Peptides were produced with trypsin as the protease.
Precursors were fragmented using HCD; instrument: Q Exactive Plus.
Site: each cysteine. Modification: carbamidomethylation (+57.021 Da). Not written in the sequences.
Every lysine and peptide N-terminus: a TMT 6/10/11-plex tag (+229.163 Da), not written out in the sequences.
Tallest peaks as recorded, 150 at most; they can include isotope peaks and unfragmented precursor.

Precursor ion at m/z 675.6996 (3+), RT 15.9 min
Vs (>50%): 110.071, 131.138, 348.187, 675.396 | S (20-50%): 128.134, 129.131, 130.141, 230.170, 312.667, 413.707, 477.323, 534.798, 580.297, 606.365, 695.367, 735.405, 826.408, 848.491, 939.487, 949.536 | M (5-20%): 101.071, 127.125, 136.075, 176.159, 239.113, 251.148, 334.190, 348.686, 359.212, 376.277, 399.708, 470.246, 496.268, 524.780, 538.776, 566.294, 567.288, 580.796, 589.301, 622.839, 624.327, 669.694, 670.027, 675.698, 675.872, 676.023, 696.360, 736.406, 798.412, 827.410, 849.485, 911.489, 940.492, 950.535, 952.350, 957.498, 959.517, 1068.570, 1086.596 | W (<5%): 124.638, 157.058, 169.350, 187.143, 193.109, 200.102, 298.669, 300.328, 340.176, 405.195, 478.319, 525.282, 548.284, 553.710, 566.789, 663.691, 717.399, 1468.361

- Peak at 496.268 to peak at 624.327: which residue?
  Difference 128.059, in line with glutamine (Q) (residue mass 128.059).

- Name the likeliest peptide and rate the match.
  EHQAMLHTLEETK
Confidence in the match: confident
Alternatives: none found

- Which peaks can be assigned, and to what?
  immonium H: 110.071
b4++: 348.187
reporter ion: 131.138
reporter ion: 128.134
b5: 826.408
b6: 939.487
y4: 735.405
reporter ion: 130.141
y5: 848.491
reporter ion: 129.131
b8-H2O++: 580.297
b5++: 413.707
y3: 606.365
cleaved tag: 230.170
y2: 477.323
y6: 949.536
b4: 695.367
b3++: 312.667
y7-H2O++: 534.798
reporter ion: 127.125
parent-H2O+++: 669.694
y1: 376.277
b7++: 538.776
parent-H2O+++ iso1: 670.027
b8++: 589.301
b8-H2O++ iso1: 580.796
y7: 1086.596
b4++ iso1: 348.686
b2: 496.268
a6: 911.489
b5 iso1: 827.410
a5: 798.412
b3: 624.327
HT internal: 239.113
b6 iso1: 940.492
parent+++: 675.698
b6++: 470.246
y4 iso1: 736.406
y6 iso1: 950.535
LH internal: 251.148
immonium Q: 101.071
b1: 359.212
b5-NH3++: 405.195
y4-H2O: 717.399
QA internal: 200.102